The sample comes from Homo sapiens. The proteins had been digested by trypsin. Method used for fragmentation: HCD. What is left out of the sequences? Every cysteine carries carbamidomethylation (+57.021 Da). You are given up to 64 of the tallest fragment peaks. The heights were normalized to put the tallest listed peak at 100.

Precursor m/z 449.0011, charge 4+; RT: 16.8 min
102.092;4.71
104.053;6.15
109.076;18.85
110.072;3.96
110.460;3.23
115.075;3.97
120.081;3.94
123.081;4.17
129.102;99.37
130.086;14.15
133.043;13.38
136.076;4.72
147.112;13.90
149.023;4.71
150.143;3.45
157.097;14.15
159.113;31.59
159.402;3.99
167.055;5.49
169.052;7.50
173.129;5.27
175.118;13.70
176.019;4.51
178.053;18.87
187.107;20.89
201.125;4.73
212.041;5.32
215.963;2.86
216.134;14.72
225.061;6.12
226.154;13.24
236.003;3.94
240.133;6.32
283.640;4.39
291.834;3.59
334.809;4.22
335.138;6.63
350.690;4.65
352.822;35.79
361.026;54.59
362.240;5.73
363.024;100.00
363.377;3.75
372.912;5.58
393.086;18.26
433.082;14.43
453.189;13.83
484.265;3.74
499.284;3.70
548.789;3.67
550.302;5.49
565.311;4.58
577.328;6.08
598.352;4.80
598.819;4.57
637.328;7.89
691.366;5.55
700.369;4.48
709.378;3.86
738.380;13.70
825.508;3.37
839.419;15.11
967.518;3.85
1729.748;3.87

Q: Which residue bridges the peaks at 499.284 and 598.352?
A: The interval measures 99.068 and matches valine (V), residue mass 99.068.

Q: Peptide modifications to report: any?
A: No.

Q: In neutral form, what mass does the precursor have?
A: By the relation M = (m/z − 1.00728) × 4, M is 1791.975 Da.

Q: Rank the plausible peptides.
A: VSPKSVVEKTTSGMSKK, secure, 99%

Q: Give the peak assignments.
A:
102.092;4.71 [unknown]
104.053;6.15 [immonium M]
109.076;18.85 [unknown]
110.072;3.96 [unknown]
110.460;3.23 [unknown]
115.075;3.97 [unknown]
120.081;3.94 [unknown]
123.081;4.17 [unknown]
129.102;99.37 [y1-H2O]
130.086;14.15 [y1-NH3]
133.043;13.38 [unknown]
136.076;4.72 [unknown]
147.112;13.90 [y1]
149.023;4.71 [unknown]
150.143;3.45 [unknown]
157.097;14.15 [unknown]
159.113;31.59 [a2]
159.402;3.99 [unknown]
167.055;5.49 [unknown]
169.052;7.50 [unknown]
173.129;5.27 [unknown]
175.118;13.70 [unknown]
176.019;4.51 [unknown]
178.053;18.87 [unknown]
187.107;20.89 [b2]
201.125;4.73 [unknown]
212.041;5.32 [unknown]
215.963;2.86 [unknown]
216.134;14.72 [unknown]
225.061;6.12 [unknown]
226.154;13.24 [unknown]
236.003;3.94 [unknown]
240.133;6.32 [unknown]
283.640;4.39 [unknown]
291.834;3.59 [unknown]
334.809;4.22 [unknown]
335.138;6.63 [unknown]
350.690;4.65 [unknown]
352.822;35.79 [unknown]
361.026;54.59 [unknown]
362.240;5.73 [y3]
363.024;100.00 [unknown]
363.377;3.75 [unknown]
372.912;5.58 [unknown]
393.086;18.26 [unknown]
433.082;14.43 [unknown]
453.189;13.83 [unknown]
484.265;3.74 [y9 2+]
499.284;3.70 [b5]
548.789;3.67 [y10 2+]
550.302;5.49 [y5]
565.311;4.58 [y16 3+]
577.328;6.08 [unknown]
598.352;4.80 [b6]
598.819;4.57 [unknown]
637.328;7.89 [y6]
691.366;5.55 [y13 2+]
700.369;4.48 [unknown]
709.378;3.86 [unknown]
738.380;13.70 [y7]
825.508;3.37 [unknown]
839.419;15.11 [y8]
967.518;3.85 [y9]
1729.748;3.87 [unknown]

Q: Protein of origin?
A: Calcium-binding tyrosine phosphorylation-regulated protein (CABYR, O75952), residues 342 to 358.